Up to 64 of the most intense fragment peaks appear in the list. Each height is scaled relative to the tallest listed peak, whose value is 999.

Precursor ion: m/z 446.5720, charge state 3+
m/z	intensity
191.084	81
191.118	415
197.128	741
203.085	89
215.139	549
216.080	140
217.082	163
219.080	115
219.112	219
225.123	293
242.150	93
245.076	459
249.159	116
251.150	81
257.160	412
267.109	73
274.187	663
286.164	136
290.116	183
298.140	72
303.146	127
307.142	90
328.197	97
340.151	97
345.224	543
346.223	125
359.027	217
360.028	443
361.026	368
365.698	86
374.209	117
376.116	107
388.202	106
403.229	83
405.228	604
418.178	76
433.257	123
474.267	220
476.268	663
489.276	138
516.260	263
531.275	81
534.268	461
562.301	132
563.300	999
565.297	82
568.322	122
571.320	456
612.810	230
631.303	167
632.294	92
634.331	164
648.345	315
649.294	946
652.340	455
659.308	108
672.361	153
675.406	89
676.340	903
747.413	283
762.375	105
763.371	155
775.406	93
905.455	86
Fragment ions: {"y2 +VR": 274.19, "y3 +A": 345.22, "y4 +M": 476.27, "y5 +S": 563.30, "y8 +ENV": 905.46, "y9++ +R": 531.28, "y10++ +Y": 612.81, "b3 +LYR": 433.26, "b4 +E": 562.30, "b5 +N": 676.34, "b6 +V": 775.41, "b6++": 388.20, "y2-NH3": 257.16, "y3-NH3": 328.20, "b5-NH3": 659.31, "a2": 249.16, "a5": 648.35, "a6": 747.41, "int(SMA)": 290.12}
Proposed peptide: LYRENVSMAVR
Assignment confidence: near certain, 99%
Molecular formula: C57H96N18O17S
Precursor error: +1.5 ppm
Bond coverage: 9 of 10
Protein: Dynein heavy chain (LMXM_23_1310, E9AWF1)
Position in protein: 864-874
Neutral mass: 1336.694 Da
Residues whose order the peaks leave open: V10-R11

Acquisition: The sample derives from Leishmania mexicana MHOM/GT/2001/U1103. The proteins were cleaved with trypsin. The spectra come from Q Exactive, and fragmentation was by HCD.